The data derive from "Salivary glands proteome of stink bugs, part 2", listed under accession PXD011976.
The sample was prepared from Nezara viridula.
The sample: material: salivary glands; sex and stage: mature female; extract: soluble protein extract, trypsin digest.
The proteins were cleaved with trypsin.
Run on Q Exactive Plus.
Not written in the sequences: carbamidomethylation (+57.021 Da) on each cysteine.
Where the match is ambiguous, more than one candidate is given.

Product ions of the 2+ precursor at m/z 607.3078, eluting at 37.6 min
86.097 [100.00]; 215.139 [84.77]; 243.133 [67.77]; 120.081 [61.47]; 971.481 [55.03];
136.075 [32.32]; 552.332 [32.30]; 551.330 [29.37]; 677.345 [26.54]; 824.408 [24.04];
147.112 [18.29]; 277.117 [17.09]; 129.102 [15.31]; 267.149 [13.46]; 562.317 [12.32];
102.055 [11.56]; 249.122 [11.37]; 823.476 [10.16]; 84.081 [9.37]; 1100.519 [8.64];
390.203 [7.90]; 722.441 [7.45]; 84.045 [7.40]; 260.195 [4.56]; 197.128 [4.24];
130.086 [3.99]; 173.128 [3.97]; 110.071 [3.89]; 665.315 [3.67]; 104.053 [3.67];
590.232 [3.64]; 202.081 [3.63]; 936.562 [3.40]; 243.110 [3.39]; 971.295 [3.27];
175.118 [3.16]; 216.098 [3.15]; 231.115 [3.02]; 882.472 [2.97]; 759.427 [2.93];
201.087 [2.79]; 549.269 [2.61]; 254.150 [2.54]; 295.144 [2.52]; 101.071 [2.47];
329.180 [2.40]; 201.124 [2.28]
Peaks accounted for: y(1) = 147.11, y(2) = 260.20, y(5) = 562.32, y(6) = 677.35, y(7) = 824.41, y(8) = 971.48, y(9) = 1100.52, b(2) = 243.13, b(3) = 390.20, y(1)-H2O = 129.10, y(1)-NH3 = 130.09, a(2) = 215.14, internal SN = 202.08, internal NT = 216.10, internal EF-CO = 249.12, internal FF-CO = 267.15, internal EF = 277.12, internal FF = 295.14, internal NTI = 329.18, immonium E-H2O = 84.05, immonium K-NH3 = 84.08, immonium L/I = 86.10, immonium E = 102.06, immonium F = 120.08
Likeliest peptide: LEFFDSNTIK, 99%
Modified residues: none; Calculated mass: 1212.6027 Da; Source protein: Nuclear pore complex protein Nup205 (NEZAVI_LOCUS5634, A0A9P0EHB6); Protein positions: 1078-1087; Precursor neutral mass: 1212.601 Da